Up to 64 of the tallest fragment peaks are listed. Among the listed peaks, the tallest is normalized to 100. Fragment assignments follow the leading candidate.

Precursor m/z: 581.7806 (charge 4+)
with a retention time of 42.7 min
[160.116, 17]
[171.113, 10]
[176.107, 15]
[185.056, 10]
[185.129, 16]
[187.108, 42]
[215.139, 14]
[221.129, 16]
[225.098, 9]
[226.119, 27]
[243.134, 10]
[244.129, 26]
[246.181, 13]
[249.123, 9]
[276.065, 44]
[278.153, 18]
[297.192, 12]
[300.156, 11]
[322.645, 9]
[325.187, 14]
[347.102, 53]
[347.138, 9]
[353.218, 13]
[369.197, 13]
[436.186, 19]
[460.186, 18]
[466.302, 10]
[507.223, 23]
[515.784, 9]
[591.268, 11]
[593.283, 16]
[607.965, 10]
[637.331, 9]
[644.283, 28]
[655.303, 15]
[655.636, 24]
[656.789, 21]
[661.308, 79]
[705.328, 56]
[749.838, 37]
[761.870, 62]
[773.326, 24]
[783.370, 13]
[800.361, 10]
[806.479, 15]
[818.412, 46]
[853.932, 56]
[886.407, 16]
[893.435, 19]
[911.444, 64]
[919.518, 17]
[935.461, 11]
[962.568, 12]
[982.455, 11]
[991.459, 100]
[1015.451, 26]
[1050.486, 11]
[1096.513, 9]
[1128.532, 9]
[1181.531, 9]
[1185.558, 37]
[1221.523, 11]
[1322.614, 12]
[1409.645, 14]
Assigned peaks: y3 +C(cam)EK = 436.186; y4 +A = 507.223; y5 +H = 644.283; y5 2+ = 322.645; y6 +E = 773.326; y7 +I = 886.407; y8 +E = 1015.451; y9 +I = 1128.532; y10 +G = 1185.558; y10 2+ = 593.283; y11 +H = 1322.614; y12 +S = 1409.645; y12 2+ = 705.328; y13 2+ +L = 761.870; y14 2+ +L = 818.412; y15 2+ +A = 853.932; y16 2+ +D = 911.444; y16 3+ = 607.965; y17 2+ +C(cam) = 991.459; y17 3+ = 661.308; b3 +GVS = 244.129; y17-H2O 2+ = 982.455; b3-H2O = 226.119; b4-H2O = 325.187; internal GI = 171.113; internal AL = 185.129; internal VS = 187.108; internal IE-CO = 215.139; internal SH = 225.098; internal IE = 243.134; internal C(cam)D = 276.065; internal DAL = 300.156; internal C(cam)DA = 347.102; internal SVC(cam) = 347.138; internal C(cam)DAL = 460.186
First choice: GVSVC(cam)DALLSHGIEIEHAC(cam)EK - near certain, 99%
PTMs: carbamidomethylation on C5 and carbamidomethylation on C19
Formula: C97H158N28O34S2
Calculated mass: 2323.0937 Da
Precursor error: -0.2 ppm
Matched intensity: 71%
Bond coverage: 16 of 20
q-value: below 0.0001
Protein match: 2Fe-2S ferredoxin (fdx, Q0KCG6)
Species: Cupriavidus necator

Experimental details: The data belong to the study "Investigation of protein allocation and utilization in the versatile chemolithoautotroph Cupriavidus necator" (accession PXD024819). The specimen is from Cupriavidus necator H16. Experimental condition: strain: H16 (DSM 428); genome: GCA_000009285.2; material: whole cells; setting: chemostat steady state; medium: minimal medium, ammonium limitation (fructose carbon source); dilution rate: 0.25 per hour. Digested with trypsin. Acquired on Q Exactive HF with HCD.